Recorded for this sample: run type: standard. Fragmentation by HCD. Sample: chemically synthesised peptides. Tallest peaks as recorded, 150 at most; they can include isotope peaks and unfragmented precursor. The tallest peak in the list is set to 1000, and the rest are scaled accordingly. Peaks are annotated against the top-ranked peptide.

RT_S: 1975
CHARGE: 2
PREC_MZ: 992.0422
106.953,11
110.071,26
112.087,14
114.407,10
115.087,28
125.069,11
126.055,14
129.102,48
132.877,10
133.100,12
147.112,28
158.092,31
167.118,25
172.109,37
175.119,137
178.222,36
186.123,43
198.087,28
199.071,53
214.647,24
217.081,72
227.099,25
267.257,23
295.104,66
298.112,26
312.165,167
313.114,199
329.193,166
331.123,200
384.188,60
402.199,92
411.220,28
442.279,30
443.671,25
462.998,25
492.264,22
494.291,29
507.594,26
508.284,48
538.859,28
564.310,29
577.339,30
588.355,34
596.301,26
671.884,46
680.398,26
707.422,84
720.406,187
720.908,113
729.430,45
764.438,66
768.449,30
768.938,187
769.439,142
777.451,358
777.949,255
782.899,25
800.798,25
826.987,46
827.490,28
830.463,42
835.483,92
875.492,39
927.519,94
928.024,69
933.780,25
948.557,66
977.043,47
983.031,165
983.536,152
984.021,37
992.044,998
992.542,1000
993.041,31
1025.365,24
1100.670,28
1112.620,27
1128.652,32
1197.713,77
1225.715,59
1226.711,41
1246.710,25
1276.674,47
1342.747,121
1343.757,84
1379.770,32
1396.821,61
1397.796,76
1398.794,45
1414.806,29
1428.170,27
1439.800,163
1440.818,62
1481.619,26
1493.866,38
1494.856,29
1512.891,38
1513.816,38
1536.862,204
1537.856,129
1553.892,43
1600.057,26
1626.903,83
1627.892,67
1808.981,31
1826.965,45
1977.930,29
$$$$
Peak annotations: 175.119 = y1; 329.193 = y3; 442.279 = y4; 707.422 = y7; 764.438 = y8; 835.483 = y9; 948.557 = y10; 588.355 = y12 2+; 680.398 = y14 2+; 1553.892 = y16; 777.451 = y16 2+; 826.987 = y17 2+; 927.519 = y19 2+; 217.081 = b2; 331.123 = b3; 1276.674 = b13; 1808.981 = b19; 158.092 = y1-NH3; 312.165 = y3-NH3; 1342.747 = y14-NH3; 671.884 = y14-NH3 2+; 1439.800 = y15-NH3; 720.406 = y15-NH3 2+; 1536.862 = y16-NH3; 768.449 = y16-H2O 2+; 768.938 = y16-NH3 2+; 875.492 = y18-NH3 2+; 199.071 = b2-H2O; 313.114 = b3-H2O; 983.031 = parent-H2O 2+; 992.044 = parent 2+; 112.087 = immonium R-NH3; 720.908 = y15-NH3 2+ isotope; 769.439 = y16-NH3 2+ isotope; 777.949 = y16 2+ isotope; 827.490 = y17 2+ isotope; 928.024 = y19 2+ isotope; 983.536 = parent-H2O 2+ isotope; 992.542 = parent 2+ isotope; 993.041 = parent 2+ 2nd isotope; 1343.757 = y14-NH3 isotope; 1537.856 = y16-NH3 isotope
Candidates:
#1 ESNVPPPSARIAGPPALPGR [99%]
Modifications: none | Formula: C87H143N27O26 | Calculated monoisotopic mass: 1982.0698 Da | Mass error: +0.0 ppm | Bonds covered: 13 of 19 | Measured neutral mass: 1982.070 Da | Stretches of unproven order: P7-S8, A9-R10, P14-A16, P18-G19